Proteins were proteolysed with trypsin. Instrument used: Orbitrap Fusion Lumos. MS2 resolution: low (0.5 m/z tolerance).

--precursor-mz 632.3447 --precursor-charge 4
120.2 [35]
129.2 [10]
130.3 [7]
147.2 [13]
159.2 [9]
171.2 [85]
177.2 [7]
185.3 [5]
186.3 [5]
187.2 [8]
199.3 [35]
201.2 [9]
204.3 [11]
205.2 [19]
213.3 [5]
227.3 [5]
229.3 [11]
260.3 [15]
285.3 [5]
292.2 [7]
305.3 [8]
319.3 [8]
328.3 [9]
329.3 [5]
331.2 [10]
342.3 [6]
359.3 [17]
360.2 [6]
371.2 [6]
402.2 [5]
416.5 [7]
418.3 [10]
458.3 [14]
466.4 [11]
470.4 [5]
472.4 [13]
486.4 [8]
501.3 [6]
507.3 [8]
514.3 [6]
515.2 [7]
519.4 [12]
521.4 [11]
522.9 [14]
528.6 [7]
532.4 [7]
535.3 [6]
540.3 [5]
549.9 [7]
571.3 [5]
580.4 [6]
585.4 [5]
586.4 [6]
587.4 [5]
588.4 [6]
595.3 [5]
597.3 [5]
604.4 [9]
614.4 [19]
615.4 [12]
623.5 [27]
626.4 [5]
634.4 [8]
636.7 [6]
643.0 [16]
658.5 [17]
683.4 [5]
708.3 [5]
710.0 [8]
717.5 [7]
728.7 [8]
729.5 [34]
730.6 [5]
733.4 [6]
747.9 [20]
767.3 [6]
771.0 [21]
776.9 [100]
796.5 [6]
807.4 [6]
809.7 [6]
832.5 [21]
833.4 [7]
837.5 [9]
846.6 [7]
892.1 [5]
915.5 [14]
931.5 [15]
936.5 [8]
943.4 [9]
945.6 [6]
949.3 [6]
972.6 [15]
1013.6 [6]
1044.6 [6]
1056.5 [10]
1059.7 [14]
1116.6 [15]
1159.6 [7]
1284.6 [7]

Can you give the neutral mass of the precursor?
Multiplying (m/z − 1.00728) by 4 gives a neutral mass of 2525.350 Da.

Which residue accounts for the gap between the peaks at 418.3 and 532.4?
The difference is 114.1, which corresponds to asparagine (N), residue mass 114.0.

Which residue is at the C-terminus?
Lysine (K).

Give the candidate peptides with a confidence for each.
VVSGGTENHLFLLDLVDK(+57.02)NLTGK - 0.90

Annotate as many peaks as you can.
imm F (120.2), y1-H2O (129.2), y1 (147.2), a2 (171.2), b2 (199.3), y2 (204.3), y3 (305.3), y6++ (359.3), y4 (418.3), y8++ (466.4), b6 (501.3), y5-H2O (514.3), y9++ (522.9), y5 (532.4), y18+++ (710.0), y6 (717.5), y20+++ (747.9), y13++ (767.3), y21+++ (776.9), y7 (832.5), y7 iso1 (833.4), y15++ (892.1), y8 (931.5), y16++ (949.3), y17++ (1013.6), y9 (1044.6), y10 (1159.6)

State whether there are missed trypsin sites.
Count: 0.